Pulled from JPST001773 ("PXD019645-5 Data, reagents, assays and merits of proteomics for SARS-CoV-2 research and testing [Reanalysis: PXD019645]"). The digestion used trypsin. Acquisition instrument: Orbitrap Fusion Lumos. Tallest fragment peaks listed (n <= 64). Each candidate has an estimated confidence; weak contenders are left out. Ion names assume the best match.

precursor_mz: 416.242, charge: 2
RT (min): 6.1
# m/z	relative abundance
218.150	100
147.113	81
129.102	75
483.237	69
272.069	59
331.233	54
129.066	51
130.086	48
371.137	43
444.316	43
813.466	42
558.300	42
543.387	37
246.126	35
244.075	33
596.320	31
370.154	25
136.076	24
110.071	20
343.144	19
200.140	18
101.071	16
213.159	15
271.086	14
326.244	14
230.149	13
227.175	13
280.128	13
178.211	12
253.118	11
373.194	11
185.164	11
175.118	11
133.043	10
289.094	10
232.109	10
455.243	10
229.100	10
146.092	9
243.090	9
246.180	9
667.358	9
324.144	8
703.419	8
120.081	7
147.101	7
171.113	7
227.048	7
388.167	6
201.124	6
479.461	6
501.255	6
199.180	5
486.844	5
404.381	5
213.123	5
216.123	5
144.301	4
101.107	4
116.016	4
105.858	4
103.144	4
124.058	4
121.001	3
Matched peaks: y2 = 218.150, y1 = 147.113, y1-H2O = 129.102, b4-H2O = 483.237, b2-NH3 = 272.069, y3 = 331.233, y1-NH3 = 130.086, b3-NH3 = 371.137, y4 = 444.316, y5 = 543.387, b5-H2O = 596.320, b3-H2O = 370.154, y2-H2O = 200.140, a1 = 101.071, int. VL = 213.159, b2-H2O = 271.086, int. VLL = 326.244, int. LL = 227.175, int. VL-CO = 185.164, immonium C(cam) = 133.043, b2 = 289.094, b6-H2O = 667.358, y6 = 703.419, b3 = 388.167, y2-NH3 = 201.124, b4 = 501.255, int. LL-CO = 199.180, immonium K = 101.107
Interpretation: QC[Carbamidomethyl]VLLAK
Estimated confidence: very high, 99%
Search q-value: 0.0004